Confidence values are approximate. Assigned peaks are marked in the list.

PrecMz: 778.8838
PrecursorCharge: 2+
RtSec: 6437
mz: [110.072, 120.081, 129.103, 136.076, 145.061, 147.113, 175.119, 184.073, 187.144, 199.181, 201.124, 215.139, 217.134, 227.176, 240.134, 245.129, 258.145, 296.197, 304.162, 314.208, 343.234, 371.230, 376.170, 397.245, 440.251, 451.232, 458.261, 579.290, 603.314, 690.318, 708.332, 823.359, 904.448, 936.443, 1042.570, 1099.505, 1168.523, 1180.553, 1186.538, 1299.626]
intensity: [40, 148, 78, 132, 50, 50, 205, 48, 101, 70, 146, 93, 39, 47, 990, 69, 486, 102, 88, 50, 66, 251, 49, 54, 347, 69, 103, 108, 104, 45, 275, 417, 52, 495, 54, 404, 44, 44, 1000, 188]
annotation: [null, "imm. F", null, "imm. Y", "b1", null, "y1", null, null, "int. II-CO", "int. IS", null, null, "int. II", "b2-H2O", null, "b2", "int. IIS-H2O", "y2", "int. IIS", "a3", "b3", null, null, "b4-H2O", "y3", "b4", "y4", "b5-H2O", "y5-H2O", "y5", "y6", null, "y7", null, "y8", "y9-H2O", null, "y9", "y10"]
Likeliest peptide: [+43.0058]-TIISYIDEQFER
Conf.: 0.99
Modifications: carbamylation on the N-terminus
Chemical formula: C69H105N17O24
Theoretical neutral mass: 1555.7518 Da
Explained intensity: 89%
Bond coverage: 11 of 11
Protein match: Septin-2 (SEPTIN2, Q15019)
Residues: 117-128
Measured neutral mass: 1555.753 Da
Residues whose order the peaks leave open: none

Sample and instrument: Biological source: Homo sapiens. Experimental condition: material: bladder tissue; method: LC-MS/MS, Q Exactive HF. The protein sample was treated with trypsin for digestion. Fragmentation mode: HCD.